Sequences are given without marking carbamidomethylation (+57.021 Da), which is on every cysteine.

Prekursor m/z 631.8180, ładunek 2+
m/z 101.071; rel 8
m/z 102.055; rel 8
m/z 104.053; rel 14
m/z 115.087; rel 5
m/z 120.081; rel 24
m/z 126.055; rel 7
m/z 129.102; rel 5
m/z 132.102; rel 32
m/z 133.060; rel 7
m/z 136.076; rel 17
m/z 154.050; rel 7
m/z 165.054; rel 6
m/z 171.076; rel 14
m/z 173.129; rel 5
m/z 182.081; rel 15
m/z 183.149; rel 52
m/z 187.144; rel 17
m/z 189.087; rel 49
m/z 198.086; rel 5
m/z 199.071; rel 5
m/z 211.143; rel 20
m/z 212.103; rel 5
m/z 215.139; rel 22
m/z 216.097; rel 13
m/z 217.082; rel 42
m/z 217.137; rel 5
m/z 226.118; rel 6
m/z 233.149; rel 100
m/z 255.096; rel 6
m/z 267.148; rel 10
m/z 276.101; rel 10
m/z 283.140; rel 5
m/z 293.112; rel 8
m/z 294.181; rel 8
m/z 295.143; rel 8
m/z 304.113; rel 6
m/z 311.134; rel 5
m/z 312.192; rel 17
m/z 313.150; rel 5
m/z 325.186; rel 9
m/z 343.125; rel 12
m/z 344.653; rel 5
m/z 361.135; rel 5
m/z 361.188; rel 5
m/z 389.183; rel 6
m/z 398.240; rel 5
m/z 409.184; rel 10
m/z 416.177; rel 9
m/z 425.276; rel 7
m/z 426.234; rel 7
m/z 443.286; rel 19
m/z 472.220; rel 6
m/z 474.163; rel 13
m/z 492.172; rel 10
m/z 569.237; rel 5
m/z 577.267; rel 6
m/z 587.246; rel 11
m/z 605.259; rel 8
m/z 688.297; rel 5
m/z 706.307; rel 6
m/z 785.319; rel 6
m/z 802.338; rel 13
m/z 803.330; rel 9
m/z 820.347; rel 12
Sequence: SESGMITNPITL, probability 99%
Modified residues: none
Formula: C53H91N13O20S
Calculated mass: 1261.6224 Da
Cleavages seen: 9 of 11
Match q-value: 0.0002
Termini: one end was not made by the enzyme
Stretches of unproven order: S1-E2, P9-I10
Labelled peaks:
132.102	y1 +L
233.149	y2 +T
443.286	y4 +PI
217.082	b2 +SE
304.113	b3 +S
361.135	b4 +G
492.172	b5 +M
605.259	b6 +I
706.307	b7 +T
820.347	b8 +N
215.139	y2-18
425.276	y4-18
199.071	b2-18
343.125	b4-18
474.163	b5-18
587.246	b6-18
688.297	b7-18
802.338	b8-18
803.330	b8-17
189.087	a2
577.267	a6
183.149	internal-PI-28
198.086	internal-TN-18
211.143	internal-PI
212.103	internal-NP
216.097	internal-TN
276.101	internal-SGM
294.181	internal-PIT-18
312.192	internal-PIT
313.150	internal-TNP
325.186	internal-NPI
389.183	internal-SGMI
426.234	internal-ITNP
102.055	immonium E
104.053	immonium M

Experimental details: The enzyme used for digestion was trypsin. Spectra were acquired by HCD fragmentation; the instrument was Q Exactive HF.